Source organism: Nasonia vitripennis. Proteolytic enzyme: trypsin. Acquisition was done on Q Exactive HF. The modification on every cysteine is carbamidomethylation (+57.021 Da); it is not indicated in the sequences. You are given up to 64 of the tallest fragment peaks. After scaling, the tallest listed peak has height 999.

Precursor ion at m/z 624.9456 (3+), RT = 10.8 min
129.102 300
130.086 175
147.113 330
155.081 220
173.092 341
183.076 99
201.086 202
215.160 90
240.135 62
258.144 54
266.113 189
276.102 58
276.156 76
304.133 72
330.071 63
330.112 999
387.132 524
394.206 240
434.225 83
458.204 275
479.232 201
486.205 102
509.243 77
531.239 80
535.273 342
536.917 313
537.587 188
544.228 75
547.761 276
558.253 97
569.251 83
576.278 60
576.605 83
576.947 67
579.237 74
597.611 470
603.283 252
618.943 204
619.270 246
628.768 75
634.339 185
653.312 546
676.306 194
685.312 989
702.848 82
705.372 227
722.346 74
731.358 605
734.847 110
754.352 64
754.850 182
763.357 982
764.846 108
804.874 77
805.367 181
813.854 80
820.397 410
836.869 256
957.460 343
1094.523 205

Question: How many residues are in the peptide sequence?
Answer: 17 residues.

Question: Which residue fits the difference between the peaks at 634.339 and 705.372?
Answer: Gap of 71.033 observed, consistent with residue mass 71.037 for alanine (A).

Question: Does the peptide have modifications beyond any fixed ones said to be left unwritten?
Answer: Yes. On the peptide: oxidation on M3 and oxidation on M6.

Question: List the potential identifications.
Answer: EAM(+15.99)GVM(+15.99)QHHDAVTGTEK (0.99)

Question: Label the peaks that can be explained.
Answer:
y1-H2O+ 129.102
y1-NH3+ 130.086
y1+ 147.113
a2+ 173.092
b2-H2O+ 183.076
b2+ 201.086
y2-H2O+ 258.144
int(M(+15.99)Q) 276.102
y2+ 276.156
int(M(+15.99)GV) 304.133
b3-H2O+ 330.112
b4-H2O+ 387.132
y4+ 434.225
y9++ 479.232
b5-H2O+ 486.205
y14+++ 509.243
y5+ 535.273
y10++ 547.761
y15+++ 558.253
y11-NH3++ 603.283
p-H2O+++ 618.943
p-NH3+++ 619.270
y6+ 634.339
y12-CH4SO++ 653.312
y12-H2O++ 676.306
y12++ 685.312
y13-CH4SO++ 702.848
y7+ 705.372
y14-CH4SO++ 731.358
y13++ 734.847
y14-H2O++ 754.352
y14-NH3++ 754.850
y14++ 763.357
y15-CH4SO++ 804.874
y8+ 820.397
y15++ 836.869
y9+ 957.460
y10+ 1094.523